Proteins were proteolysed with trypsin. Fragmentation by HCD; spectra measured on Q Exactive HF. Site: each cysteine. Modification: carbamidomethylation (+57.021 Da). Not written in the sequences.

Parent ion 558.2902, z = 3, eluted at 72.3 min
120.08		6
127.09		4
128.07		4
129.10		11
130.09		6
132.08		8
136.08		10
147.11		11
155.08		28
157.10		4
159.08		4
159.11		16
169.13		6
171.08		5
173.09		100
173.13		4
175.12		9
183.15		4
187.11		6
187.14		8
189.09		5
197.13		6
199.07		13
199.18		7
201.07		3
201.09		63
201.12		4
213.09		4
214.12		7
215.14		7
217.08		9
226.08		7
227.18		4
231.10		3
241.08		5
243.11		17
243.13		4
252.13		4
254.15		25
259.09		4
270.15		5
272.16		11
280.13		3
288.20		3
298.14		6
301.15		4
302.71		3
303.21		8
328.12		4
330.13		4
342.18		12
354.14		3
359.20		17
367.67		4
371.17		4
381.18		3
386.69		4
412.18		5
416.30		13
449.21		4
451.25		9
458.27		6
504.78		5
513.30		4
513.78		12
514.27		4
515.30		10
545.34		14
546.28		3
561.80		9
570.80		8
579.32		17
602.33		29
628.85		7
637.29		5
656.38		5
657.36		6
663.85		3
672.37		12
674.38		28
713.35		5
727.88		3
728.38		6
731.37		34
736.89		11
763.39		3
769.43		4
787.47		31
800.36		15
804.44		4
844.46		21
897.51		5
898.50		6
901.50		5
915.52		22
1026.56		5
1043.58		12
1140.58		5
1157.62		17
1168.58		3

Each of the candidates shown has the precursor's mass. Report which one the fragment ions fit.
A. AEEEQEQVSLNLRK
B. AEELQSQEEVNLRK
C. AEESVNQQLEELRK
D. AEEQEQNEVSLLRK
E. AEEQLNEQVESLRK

Option C. How many b and y ions does each candidate match? 7 for A, 7 for B, 16 for C, 7 for D and 7 for E.

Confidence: 99%
Peak labels:
  147.11 y1
  303.21 y2
  416.30 y3
  545.34 y4
  674.38 y5
  787.47 y6
  915.52 y7
  458.27 y7(2+)
  1043.58 y8
  1157.62 y9
  579.32 y9(2+)
  628.85 y10(2+)
  672.37 y11(2+)
  736.89 y12(2+)
  201.09 b2
  330.13 b3
  129.10 y1-H2O
  130.09 y1-NH3
  656.38 y5-H2O
  657.36 y5-NH3
  897.51 y7-H2O
  898.50 y7-NH3
  1026.56 y8-NH3
  513.30 y8-H2O(2+)
  513.78 y8-NH3(2+)
  570.80 y9-NH3(2+)
  663.85 y11-NH3(2+)
  727.88 y12-H2O(2+)
  728.38 y12-NH3(2+)
  173.09 a2
  159.11 internal-SV-CO
  187.11 internal-SV
  189.09 internal-ES-CO
  199.07 internal-ES-H2O
  214.12 internal-VN
  215.14 internal-LE-CO
  217.08 internal-ES
  231.10 internal-EE-CO
  241.08 internal-EE-H2O
  243.11 internal-NQ
  243.13 internal-LE
  259.09 internal-EE
  301.15 internal-SVN
  342.18 internal-VNQ
  371.17 internal-NQQ